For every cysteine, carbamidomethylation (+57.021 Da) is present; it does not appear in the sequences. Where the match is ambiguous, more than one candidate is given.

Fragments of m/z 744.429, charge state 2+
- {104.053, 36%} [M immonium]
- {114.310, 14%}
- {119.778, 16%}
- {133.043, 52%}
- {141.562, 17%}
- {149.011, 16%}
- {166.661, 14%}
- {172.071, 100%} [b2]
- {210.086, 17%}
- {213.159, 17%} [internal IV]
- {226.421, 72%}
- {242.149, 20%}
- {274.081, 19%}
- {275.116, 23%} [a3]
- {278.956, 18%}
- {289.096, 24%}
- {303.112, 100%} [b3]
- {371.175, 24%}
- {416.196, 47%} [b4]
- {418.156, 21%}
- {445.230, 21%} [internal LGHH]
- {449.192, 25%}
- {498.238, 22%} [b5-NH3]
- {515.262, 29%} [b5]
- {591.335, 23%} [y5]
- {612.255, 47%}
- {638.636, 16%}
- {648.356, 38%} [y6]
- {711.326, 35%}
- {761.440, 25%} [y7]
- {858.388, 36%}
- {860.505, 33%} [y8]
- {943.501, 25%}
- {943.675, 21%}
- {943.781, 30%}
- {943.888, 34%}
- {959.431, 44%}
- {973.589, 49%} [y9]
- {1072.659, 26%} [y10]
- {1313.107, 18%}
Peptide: GNMIVIVLGHHLGK [near certain]
Mods: none; Matched intensity: 47%; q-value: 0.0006; Neutral mass: 1486.843 Da

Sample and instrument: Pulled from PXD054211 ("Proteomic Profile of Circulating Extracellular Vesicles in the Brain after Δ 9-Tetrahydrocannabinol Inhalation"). The sample was taken from Rattus norvegicus. The sample: strain: Wistar; material: cerebrospinal fluid extracellular vesicles; extract: size-exclusion EV isolation, RIPA lysis, tryptic digest. Proteolytic enzyme: trypsin. What were the spectra measured on? Q Exactive HF-X.